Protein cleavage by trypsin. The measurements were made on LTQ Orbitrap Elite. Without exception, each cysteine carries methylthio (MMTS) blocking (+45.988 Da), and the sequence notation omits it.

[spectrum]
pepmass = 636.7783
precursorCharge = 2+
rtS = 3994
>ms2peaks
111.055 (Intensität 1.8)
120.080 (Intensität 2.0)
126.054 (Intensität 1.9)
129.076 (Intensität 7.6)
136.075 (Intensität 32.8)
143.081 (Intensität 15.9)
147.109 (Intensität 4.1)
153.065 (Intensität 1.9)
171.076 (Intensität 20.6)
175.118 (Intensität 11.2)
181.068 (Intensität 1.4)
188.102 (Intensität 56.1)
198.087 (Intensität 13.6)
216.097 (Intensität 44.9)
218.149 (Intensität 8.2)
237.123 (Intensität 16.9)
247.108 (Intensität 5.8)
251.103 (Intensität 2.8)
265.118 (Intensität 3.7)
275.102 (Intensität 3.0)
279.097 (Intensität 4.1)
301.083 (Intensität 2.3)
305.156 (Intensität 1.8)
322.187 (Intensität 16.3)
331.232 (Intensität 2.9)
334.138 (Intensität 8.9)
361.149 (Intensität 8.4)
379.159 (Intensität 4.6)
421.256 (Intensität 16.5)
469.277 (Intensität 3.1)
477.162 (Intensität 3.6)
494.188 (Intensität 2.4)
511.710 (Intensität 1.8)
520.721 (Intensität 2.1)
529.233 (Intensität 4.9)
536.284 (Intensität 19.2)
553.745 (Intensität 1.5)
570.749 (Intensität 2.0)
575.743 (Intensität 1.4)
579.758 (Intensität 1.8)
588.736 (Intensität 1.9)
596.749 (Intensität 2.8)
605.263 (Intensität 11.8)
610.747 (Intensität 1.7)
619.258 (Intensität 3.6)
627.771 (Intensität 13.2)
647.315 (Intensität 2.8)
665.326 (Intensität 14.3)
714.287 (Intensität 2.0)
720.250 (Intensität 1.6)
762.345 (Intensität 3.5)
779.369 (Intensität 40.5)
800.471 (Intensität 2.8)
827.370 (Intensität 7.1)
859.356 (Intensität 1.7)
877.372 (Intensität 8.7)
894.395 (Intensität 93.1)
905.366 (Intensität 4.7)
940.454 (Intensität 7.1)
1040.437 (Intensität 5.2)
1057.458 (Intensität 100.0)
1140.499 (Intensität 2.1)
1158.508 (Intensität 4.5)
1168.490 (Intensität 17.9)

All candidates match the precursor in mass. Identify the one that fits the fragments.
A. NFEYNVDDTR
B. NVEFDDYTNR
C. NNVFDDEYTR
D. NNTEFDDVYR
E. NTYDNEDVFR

Candidate E, NTYDNEDVFR.

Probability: 0.99
Ions assigned:
120.080,imm. F
136.075,imm. Y
175.118,y(1)
188.102,a(2)
198.087,b(2)-H2O
216.097,b(2)
237.123,internal TY-CO
247.108,internal TY-H2O
251.103,internal YD-CO
265.118,internal TY
279.097,internal YD
322.187,y(2)
361.149,b(3)-H2O
379.159,b(3)
421.256,y(3)
477.162,b(4)-NH3
494.188,b(4)
520.721,y(8)-NH3++
529.233,y(8)++
536.284,y(4)
570.749,y(9)-H2O++
579.758,y(9)++
627.771,prec-H2O++
647.315,y(5)-H2O
665.326,y(5)
720.250,b(6)-NH3
762.345,y(6)-NH3
779.369,y(6)
877.372,y(7)-NH3
894.395,y(7)
1040.437,y(8)-NH3
1057.458,y(8)
1140.499,y(9)-H2O
1158.508,y(9)